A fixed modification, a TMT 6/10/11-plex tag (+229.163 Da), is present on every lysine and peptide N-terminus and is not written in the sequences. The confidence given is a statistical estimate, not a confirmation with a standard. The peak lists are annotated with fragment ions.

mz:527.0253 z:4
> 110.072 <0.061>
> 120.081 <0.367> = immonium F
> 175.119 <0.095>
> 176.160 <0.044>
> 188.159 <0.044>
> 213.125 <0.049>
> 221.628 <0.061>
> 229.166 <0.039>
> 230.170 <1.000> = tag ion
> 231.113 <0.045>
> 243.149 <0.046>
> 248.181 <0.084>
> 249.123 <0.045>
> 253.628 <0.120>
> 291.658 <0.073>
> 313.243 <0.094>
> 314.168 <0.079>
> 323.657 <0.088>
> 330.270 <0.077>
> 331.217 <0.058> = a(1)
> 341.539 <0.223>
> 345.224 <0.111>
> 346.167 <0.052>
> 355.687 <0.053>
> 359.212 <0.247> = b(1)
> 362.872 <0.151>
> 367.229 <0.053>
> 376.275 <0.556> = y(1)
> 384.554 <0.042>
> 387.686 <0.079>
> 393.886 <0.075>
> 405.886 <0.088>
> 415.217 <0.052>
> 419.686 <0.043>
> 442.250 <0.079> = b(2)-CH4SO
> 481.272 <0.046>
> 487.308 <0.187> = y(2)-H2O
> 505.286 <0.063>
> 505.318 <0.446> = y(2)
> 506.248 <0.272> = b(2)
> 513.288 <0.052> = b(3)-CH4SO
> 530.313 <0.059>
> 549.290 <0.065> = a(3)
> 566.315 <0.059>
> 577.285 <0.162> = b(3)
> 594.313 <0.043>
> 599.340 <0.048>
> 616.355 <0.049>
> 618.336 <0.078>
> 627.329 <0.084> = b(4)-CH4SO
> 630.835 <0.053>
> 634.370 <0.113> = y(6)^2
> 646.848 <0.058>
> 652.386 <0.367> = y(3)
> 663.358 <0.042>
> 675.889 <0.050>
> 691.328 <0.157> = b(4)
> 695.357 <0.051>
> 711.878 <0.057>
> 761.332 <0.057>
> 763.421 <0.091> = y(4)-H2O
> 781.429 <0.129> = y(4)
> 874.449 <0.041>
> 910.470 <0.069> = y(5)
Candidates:
  EM[Oxidation]ANM[Oxidation]KEEFEK (99%)
Modifications: oxidation on M2 and oxidation on M5
Elemental formula: C82[13C]12H152N17[15N]3O29S2
Theoretical neutral mass: 2104.0789 Da
Mass error: -3.2 ppm
Intensity explained: 60%
From protein: Myosin-1 (MYH1, Q8MJV0)
Location: 851-861
Order taken from the database: none

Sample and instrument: Taxonomy: Equus caballus. The sample: strain: Warmblood; material: gluteus medius muscle; mixed groups: myofibrillar myopathy and control horses in one TMT10 set; extract: RIPA buffer protein extract, tryptic peptides. Enzyme: trypsin. Instrument for these spectra: Q Exactive HF.